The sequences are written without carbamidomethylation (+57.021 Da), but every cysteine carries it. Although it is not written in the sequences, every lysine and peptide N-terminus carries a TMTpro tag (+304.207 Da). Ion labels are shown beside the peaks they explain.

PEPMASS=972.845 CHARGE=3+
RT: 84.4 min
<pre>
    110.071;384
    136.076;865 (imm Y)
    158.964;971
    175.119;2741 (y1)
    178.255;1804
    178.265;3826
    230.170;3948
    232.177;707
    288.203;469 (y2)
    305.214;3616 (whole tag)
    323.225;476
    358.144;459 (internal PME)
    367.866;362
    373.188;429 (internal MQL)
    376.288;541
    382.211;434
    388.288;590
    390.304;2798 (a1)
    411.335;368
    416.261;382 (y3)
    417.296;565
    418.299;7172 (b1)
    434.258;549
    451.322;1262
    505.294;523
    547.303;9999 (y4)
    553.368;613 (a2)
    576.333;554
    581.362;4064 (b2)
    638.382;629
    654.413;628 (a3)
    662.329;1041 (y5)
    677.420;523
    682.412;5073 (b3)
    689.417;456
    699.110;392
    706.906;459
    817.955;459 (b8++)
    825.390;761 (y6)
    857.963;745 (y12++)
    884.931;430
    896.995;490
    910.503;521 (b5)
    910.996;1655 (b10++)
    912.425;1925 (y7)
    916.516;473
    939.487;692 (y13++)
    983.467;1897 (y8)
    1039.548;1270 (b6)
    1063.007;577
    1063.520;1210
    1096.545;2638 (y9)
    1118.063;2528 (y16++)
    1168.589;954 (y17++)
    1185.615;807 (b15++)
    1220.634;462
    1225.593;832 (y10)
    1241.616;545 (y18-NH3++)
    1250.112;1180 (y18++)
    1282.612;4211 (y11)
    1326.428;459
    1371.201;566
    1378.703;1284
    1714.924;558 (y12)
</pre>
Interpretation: IYTPMEYKGELASYDMQLR
How sure: 0.99
Modified residues: only the fixed ones
Chemical formula: C119[13C]14H208N26[15N]4O38S2
Calculated monoisotopic mass: 2915.5058 Da
Explained intensity: 71%
Backbone bonds with an ion: 17 of 18
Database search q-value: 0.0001
Protein match: Isocitrate dehydrogenase [NAD] subunit, mitochondrial (Idh3b, Q91VA7)
Observed mass: 2915.513 Da

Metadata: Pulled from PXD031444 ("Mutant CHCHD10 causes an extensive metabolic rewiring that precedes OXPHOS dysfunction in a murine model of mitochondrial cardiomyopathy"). Source species: Mus musculus. Conditions of this sample: material: heart. Digestion of the proteins employed trypsin. The mass spectrometer used was Orbitrap Fusion Lumos, with HCD as the fragmentation method.